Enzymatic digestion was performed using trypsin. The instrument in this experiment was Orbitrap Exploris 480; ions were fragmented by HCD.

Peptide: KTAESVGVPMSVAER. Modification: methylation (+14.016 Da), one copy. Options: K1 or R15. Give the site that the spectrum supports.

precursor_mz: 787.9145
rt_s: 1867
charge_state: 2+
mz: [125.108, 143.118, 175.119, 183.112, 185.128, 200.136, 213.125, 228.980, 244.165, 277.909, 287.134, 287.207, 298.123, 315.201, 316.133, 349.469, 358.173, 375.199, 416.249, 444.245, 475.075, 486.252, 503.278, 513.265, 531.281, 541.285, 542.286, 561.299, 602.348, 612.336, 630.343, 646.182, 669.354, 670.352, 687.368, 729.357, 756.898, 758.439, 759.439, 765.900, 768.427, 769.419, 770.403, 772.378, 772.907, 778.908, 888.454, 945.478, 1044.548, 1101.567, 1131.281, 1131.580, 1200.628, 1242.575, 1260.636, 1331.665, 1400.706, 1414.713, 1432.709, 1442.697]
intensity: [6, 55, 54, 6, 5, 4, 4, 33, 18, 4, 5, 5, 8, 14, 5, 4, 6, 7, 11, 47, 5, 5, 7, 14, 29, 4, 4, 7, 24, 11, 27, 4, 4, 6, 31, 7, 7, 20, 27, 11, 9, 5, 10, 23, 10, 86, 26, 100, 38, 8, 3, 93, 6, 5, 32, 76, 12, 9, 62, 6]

y9 at 945.478, y11 at 1131.580 and y13 at 1331.665 will fit K1 but will not fit R15. The modification is on K1: K(me)TAESVGVPMSVAER.

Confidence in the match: 0.90
Peak labels:
y1: 175.119
b2: 244.165
y2-17: 287.134
a3: 287.207
int(PMS-18): 298.123
b3: 315.201
int(PMS): 316.133
y3-17: 358.173
y3: 375.199
a4: 416.249
b4: 444.245
a5: 503.278
b5-18: 513.265
b5: 531.281
y5: 561.299
a6: 602.348
b6-18: 612.336
b6: 630.343
b7-18: 669.354
b7: 687.368
b8-18: 768.427
precursor-18^2: 778.908
y8: 888.454
y9: 945.478
y10: 1044.548
b11: 1101.567
y11: 1131.580
b12: 1200.628
y12: 1260.636
y13: 1331.665
b14: 1400.706
y14-18: 1414.713
y14: 1432.709